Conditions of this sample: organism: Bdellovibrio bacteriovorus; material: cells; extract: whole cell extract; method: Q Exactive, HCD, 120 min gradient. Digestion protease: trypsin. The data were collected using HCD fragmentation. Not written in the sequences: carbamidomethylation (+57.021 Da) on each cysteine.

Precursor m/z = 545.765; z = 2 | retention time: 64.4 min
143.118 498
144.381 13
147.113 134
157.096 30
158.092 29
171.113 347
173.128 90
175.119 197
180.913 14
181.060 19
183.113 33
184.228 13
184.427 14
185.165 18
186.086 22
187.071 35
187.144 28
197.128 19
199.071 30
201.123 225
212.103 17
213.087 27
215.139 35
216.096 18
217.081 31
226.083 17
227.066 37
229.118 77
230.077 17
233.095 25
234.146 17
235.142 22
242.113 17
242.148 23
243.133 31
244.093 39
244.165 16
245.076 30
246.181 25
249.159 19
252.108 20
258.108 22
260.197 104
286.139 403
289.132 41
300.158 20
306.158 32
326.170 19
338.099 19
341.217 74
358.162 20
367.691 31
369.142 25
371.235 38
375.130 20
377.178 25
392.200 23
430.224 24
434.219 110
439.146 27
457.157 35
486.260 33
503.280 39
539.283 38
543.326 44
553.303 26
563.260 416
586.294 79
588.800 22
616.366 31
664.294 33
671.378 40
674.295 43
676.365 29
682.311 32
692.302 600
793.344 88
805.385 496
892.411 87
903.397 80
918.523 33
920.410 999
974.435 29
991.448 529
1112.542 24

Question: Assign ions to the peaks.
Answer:
ion	m/z
y1 +R	175.119
y2 +M	306.158
y3 +Q	434.219
y4 +E	563.260
y5 +E	692.302
y6 +L	805.385
y7 +D	920.410
y8 +A	991.448
b2 +VA	171.113
b3 +D	286.139
y1-NH3	158.092
y2-NH3	289.132
y5-H2O	674.295
a2	143.118
internal AD	187.071
internal DL-CO	201.123
internal LE-CO	215.139
internal DL	229.118
internal LE	243.133
internal EQ	258.108
internal DLE	358.162

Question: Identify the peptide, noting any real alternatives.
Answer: {"VADLEEQMR": "secure"}